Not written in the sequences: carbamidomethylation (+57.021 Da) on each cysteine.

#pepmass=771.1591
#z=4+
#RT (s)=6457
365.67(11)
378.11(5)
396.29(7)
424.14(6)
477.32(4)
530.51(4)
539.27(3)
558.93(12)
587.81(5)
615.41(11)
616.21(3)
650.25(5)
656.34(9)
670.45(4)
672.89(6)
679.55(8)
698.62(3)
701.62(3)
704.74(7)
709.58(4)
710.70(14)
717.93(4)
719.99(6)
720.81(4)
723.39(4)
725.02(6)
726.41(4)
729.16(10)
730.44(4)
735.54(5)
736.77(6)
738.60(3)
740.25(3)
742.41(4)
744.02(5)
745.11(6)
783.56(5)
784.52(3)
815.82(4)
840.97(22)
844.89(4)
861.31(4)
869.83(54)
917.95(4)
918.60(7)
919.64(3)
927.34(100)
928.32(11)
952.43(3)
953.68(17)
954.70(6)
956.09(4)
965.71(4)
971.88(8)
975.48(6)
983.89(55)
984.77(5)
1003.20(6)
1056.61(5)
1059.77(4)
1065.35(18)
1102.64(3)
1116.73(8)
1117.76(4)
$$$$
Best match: GIPKDVTELYLDGNQFTLVPKELSNYK
Probability: 90%
Mods: none | Chemical formula: C141H221N33O44 | Error: +0.1 ppm | Cleavages seen: 7 of 26 | Precursor neutral mass: 3080.607 Da
What each peak is:
- y3, 424.14
- y14 2+, 840.97
- y15 2+, 869.83
- y16 2+, 927.34
- y17 2+, 983.89
- y17 3+, 656.34
- y18 2+, 1065.35
- y18 3+, 710.70
- b4, 396.29
- b9, 953.68
- b10, 1116.73
- b10 2+, 558.93
- b11 2+, 615.41
- b9 13C, 954.70
- b10 13C, 1117.76

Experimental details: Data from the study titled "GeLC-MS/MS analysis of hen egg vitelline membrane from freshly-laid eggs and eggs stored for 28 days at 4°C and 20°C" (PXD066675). The sample was prepared from Gallus gallus. Recorded for this sample: strain: Lohmann Tradition laying hens; material: egg vitelline membrane; time: 28 days storage; treatment: storage at 20 °C. The proteins had been digested by trypsin. The spectra were recorded on LTQ Orbitrap Velos. Fragments were measured at unit resolution, so match them within 0.5 m/z.